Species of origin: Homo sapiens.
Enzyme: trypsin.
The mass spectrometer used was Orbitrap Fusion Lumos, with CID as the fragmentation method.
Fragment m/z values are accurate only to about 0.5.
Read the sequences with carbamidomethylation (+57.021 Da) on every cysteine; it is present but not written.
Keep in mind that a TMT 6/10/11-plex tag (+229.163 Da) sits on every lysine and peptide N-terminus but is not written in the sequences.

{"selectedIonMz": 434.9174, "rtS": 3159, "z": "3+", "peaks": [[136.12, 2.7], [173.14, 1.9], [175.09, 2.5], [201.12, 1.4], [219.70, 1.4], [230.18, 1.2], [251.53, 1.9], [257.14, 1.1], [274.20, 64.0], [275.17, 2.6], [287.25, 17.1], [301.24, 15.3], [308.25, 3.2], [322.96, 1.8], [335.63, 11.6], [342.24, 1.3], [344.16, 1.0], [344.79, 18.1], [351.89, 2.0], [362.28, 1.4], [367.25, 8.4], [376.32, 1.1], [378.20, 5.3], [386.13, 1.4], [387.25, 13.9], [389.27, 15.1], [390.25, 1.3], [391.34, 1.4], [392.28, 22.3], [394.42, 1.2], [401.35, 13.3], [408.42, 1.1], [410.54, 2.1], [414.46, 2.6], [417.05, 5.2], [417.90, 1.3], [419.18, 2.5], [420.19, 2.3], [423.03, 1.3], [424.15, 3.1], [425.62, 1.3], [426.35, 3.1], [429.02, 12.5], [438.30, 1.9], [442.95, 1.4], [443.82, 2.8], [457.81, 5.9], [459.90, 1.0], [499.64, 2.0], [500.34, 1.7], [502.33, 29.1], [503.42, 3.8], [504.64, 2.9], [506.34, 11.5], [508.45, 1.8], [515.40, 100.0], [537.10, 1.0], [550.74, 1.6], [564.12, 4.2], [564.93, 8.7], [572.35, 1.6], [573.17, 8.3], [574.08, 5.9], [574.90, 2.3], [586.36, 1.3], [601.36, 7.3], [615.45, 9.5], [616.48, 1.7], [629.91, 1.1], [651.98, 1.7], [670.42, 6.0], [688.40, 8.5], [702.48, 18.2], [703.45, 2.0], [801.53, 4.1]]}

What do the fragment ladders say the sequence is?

Precursor m/z 434.9174 at 3+ works out to 1301.730 Da neutral mass.

y series, read from the C-terminus, starting from water plus a proton (19.018):
y1 175.09: +156.07 = R
y2 274.20: +99.11 = V
y3 389.27: +115.07 = D
y4 502.33: +113.06 = L/I
y5 615.45: +113.12 = L/I
y6 702.48: +87.03 = S
From the last y ion up to MH+: 600.26 = a gap, not read here

Reading the b ions from the N-terminus, with a proton (1.007) as the start:
b1 367.25: +366.24 = H with the terminal +229.16
b3 601.36: +234.11 = maybe A + Y, or F + S, or H + P, or M(+15.99) + S; order not shown
b4 688.40: +87.04 = S
b5 801.53: +113.13 = L/I

Together the steps give H(234.11 Da)SLLDVR, with each open stretch written as its mass. L = Leu or Ile.

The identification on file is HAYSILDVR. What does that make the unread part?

The gap of 234.11 is AY, calculated 234.100.
Peptide mass: 1301.729 Da (calculated).

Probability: 99%
Fragment matches:
imm(Y)	136.12
y1	175.09
y2	274.20
b3(2+)	301.24
y5(2+)	308.25
b4-18(2+)	335.63
b4(2+)	344.79
b1	367.25
y3	389.27
y3+i	390.25
b5-18(2+)	392.28
b5(2+)	401.35
precursor-18(3+)	429.02
b6(2+)	457.81
y4	502.33
y4+i	503.42
b7-18(2+)	506.34
b7(2+)	515.40
b8(2+)	564.93
b3	601.36
y5	615.45
y5+i	616.48
b4-18	670.42
b4	688.40
y6	702.48
y6+i	703.45
b5	801.53